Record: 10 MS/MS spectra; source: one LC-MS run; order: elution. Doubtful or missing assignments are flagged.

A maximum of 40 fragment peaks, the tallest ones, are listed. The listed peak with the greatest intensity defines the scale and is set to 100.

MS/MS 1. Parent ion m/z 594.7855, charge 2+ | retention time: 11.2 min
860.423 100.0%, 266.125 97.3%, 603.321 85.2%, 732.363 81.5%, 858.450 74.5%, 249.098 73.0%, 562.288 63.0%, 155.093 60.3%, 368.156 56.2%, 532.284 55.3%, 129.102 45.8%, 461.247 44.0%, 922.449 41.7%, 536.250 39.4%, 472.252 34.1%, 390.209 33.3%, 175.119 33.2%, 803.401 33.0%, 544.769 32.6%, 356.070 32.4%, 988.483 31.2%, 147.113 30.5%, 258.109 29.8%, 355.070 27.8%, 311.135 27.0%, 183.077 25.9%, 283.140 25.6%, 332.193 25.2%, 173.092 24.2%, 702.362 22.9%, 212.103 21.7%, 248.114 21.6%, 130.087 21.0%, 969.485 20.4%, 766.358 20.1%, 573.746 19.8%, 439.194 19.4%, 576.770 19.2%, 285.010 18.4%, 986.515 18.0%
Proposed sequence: EAAGGFPPAESR, probability 90%
Molecular formula: C51H77N15O18
Calculated mass: 1187.5571 Da
Ions assigned: y(1) at 175.119, y(7) at 803.401, y(8) at 860.423, y(10) at 988.483, b(2)-H2O at 183.077, b(4)-H2O at 311.135, b(5)-H2O at 368.156, a(2) at 173.092

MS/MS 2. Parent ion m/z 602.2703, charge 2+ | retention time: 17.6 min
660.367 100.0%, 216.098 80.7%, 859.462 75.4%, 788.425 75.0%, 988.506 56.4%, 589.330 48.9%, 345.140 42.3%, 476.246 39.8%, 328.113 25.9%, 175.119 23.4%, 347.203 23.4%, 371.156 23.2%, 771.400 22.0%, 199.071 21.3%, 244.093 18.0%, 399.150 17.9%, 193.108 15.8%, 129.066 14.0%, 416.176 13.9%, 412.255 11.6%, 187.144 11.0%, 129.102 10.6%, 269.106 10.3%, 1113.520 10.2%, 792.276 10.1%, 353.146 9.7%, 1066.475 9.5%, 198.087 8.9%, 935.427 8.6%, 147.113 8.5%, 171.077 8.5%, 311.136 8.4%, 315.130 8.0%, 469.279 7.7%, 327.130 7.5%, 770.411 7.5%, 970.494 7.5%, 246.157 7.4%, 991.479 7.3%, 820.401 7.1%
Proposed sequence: HMDGMYGPPAK, probability 90%
Molecular formula: C52H78N14O15S2
Calculated mass: 1202.5212 Da
Ions assigned: y(1) at 147.113, y(4) at 412.255, y(5) at 469.279, y(8) at 820.401, y(9) at 935.427, y(10) at 1066.475, b(2) at 269.106, b(7) at 792.276, y(1)-H2O at 129.102
Probable second peptide in the scan: TNEAQAIETAR, charge 2, m/z 602.30; its peaks: y(1) at 175.119, b(2) at 216.098, y(2) at 246.157, b(3) at 345.140, y(3) at 347.203, b(4) at 416.176, y(4) at 476.246, y(5) at 589.330, y(6) at 660.367, y(7) at 788.425, y(8) at 859.462, y(9) at 988.506

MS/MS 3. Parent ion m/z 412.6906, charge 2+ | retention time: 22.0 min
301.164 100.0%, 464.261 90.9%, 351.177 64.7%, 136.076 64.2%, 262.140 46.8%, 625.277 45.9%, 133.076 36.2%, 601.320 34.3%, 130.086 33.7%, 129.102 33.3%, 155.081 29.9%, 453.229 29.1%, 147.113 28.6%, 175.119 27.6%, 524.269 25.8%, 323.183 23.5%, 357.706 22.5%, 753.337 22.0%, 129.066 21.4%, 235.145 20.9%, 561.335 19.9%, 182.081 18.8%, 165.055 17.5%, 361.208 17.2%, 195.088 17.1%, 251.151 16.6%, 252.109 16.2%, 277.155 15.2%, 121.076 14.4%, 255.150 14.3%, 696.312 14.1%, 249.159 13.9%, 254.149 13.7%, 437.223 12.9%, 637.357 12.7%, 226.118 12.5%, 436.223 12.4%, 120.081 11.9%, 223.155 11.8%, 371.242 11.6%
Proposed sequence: AGAGDFMR, probability 99%
Molecular formula: C34H53N11O11S
Calculated mass: 823.3647 Da
Ions assigned: y(1) at 175.119, y(3) at 453.229, y(5) at 625.277, y(6) at 696.312, y(7) at 753.337, b(2) at 129.066, immonium F at 120.081

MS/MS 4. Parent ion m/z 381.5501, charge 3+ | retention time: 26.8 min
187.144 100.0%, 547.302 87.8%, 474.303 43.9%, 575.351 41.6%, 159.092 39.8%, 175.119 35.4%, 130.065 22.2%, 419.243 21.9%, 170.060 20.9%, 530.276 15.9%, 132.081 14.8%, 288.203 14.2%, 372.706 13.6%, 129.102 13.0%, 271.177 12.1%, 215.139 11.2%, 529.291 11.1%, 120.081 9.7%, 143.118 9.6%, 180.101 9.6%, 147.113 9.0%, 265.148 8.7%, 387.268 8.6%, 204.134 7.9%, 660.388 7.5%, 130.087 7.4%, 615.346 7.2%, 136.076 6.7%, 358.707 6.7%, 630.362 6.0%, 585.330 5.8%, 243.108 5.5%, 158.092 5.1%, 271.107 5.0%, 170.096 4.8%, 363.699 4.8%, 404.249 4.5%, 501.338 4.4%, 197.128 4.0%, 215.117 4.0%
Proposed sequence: VAGNFHITVGK, probability 90%
Molecular formula: C52H83N15O14
Calculated mass: 1141.6244 Da
Ions assigned: y(1) at 147.113, y(2) at 204.134, y(4) at 404.249, y(1)-H2O at 129.102, y(1)-NH3 at 130.087, a(2) at 143.118, immonium F at 120.081

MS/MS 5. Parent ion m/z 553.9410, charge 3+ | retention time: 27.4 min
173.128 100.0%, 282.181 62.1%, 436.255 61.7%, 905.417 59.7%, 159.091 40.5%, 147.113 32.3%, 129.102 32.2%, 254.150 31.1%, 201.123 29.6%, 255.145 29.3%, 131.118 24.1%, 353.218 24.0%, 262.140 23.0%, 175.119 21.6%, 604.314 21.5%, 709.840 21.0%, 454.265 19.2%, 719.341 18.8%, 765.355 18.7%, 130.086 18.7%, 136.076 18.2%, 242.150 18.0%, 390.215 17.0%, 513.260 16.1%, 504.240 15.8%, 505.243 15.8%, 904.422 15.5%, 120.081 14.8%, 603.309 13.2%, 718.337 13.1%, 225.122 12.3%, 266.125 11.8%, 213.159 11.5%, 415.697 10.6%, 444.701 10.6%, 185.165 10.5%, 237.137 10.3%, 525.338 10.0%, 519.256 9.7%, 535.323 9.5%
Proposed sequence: LQYTEHQQLEGWK, probability 90%
Molecular formula: C75H110N20O23
Calculated mass: 1658.8053 Da
Ions assigned: y(1) at 147.113, y(3) at 390.215, y(4) at 519.256, y(8)^2 at 513.260, y(11)^2 at 709.840, b(2) at 242.150, y(1)-H2O at 129.102, y(1)-NH3 at 130.086, y(12)-NH3^2 at 765.355, b(2)-NH3 at 225.122, immonium Y at 136.076, immonium W at 159.091

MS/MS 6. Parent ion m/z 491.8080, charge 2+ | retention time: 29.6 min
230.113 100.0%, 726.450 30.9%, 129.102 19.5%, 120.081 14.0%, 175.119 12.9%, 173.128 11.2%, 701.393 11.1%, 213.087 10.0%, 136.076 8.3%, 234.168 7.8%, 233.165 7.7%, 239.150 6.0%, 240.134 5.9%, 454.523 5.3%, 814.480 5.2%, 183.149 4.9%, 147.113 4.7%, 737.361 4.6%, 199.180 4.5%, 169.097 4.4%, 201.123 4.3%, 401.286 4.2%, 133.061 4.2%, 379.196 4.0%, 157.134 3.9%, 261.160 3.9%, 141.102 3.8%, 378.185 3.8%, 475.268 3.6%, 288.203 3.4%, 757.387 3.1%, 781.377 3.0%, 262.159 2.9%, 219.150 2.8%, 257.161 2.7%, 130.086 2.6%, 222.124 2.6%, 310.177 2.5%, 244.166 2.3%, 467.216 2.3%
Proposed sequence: KQPLDLIR, probability 95%
Molecular formula: C44H79N13O12
Calculated mass: 981.5971 Da
Ions assigned: y(1) at 175.119, y(2) at 288.203, y(3) at 401.286, y(6) at 726.450, b(2) at 257.161, b(2)-H2O at 239.150, b(2)-NH3 at 240.134

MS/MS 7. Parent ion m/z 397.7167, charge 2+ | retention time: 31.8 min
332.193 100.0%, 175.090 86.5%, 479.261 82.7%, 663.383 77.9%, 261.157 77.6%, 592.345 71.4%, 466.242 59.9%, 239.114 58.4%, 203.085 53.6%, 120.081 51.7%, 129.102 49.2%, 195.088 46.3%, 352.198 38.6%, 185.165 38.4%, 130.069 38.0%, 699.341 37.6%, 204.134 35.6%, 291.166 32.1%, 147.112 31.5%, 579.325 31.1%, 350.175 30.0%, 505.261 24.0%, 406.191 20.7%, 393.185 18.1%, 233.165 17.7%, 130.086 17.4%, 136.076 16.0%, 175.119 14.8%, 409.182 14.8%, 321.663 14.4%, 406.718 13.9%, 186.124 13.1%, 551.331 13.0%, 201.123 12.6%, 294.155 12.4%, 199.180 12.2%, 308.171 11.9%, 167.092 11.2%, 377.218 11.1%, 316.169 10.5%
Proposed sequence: MALFAGGK, probability 99%
Molecular formula: C36H59N9O9S
Calculated mass: 793.4156 Da
Ions assigned: y(1) at 147.112, y(2) at 204.134, y(3) at 261.157, y(4) at 332.193, y(5) at 479.261, y(6) at 592.345, y(7) at 663.383, b(2) at 203.085, b(3) at 316.169, y(1)-H2O at 129.102, y(1)-NH3 at 130.086, y(2)-H2O at 186.124, a(2) at 175.090, immonium F at 120.081

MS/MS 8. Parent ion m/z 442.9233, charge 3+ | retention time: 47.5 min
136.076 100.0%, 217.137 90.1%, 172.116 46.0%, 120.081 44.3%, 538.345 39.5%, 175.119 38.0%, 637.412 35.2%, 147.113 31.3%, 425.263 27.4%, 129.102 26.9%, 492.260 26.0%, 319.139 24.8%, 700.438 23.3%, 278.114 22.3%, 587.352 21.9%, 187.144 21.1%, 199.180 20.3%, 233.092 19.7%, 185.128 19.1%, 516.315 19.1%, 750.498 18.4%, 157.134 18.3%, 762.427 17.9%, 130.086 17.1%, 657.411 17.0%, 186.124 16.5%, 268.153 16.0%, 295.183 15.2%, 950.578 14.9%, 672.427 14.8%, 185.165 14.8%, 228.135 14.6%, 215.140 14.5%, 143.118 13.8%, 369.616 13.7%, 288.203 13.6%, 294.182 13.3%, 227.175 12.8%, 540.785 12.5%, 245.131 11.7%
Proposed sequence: YNVAEIVIHIR, probability 99%
Molecular formula: C61H99N17O16
Calculated mass: 1325.7456 Da
Ions assigned: y(1) at 175.119, y(2) at 288.203, y(3) at 425.263, y(4) at 538.345, y(5) at 637.412, y(6) at 750.498, y(8) at 950.578, b(2) at 278.114, immonium Y at 136.076

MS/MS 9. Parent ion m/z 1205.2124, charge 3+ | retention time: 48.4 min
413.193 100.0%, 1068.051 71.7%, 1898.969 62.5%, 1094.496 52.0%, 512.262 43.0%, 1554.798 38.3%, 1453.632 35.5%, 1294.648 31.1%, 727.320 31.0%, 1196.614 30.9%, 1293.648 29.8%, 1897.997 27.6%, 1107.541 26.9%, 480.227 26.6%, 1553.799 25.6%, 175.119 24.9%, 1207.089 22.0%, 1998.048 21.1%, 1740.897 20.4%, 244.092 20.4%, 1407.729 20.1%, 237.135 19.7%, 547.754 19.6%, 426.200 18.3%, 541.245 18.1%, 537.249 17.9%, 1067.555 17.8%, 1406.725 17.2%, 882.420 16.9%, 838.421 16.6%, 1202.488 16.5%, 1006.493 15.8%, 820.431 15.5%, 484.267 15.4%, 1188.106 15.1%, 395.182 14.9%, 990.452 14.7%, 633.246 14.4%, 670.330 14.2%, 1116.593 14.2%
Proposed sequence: ATIPGPPMGPGPAMGPEGAANMGTPMMPDNGAVHNDR, probability 60%
Ions assigned: y(1) at 175.119, y(4) at 541.245, y(8) at 882.420, y(10) at 1094.496, y(10)^2 at 547.754, y(13) at 1453.632, y(13)^2 at 727.320

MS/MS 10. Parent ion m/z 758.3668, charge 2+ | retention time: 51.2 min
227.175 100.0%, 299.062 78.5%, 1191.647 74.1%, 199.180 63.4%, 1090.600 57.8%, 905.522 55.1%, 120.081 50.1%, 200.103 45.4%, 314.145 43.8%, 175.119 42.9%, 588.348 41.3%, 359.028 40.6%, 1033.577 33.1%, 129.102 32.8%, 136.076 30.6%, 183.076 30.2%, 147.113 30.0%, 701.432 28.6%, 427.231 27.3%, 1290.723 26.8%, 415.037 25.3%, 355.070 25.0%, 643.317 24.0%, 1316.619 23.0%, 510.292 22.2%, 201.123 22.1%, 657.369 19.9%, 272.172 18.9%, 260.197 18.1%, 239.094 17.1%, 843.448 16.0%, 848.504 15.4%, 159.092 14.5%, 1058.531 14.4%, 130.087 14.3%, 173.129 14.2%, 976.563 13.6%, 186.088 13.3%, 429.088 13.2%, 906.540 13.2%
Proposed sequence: AQEENTWFSYLK, probability 90%
Molecular formula: C70H98N16O22
Calculated mass: 1514.7042 Da
Ions assigned: y(1) at 147.113, y(2) at 260.197, y(4) at 510.292, y(6) at 843.448, y(8) at 1058.531, y(10) at 1316.619, b(2) at 200.103, y(1)-H2O at 129.102, y(1)-NH3 at 130.087, b(2)-NH3 at 183.076, immonium F at 120.081, immonium Y at 136.076, immonium W at 159.092

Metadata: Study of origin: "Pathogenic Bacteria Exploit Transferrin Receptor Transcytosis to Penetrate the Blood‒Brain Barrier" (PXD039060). Sample species: Homo sapiens. Bacteria cross-linked to magnetic beads infected HBMECs (4 h); cells lysed by needle, bacteria-containing vesicles isolated magnetically, boiled in SDS buffer, SDS-PAGE; LC-MS/MS on Q Exactive HF, Proteome Discoverer. The proteins had been digested by trypsin. Setup: Q Exactive HF, HCD.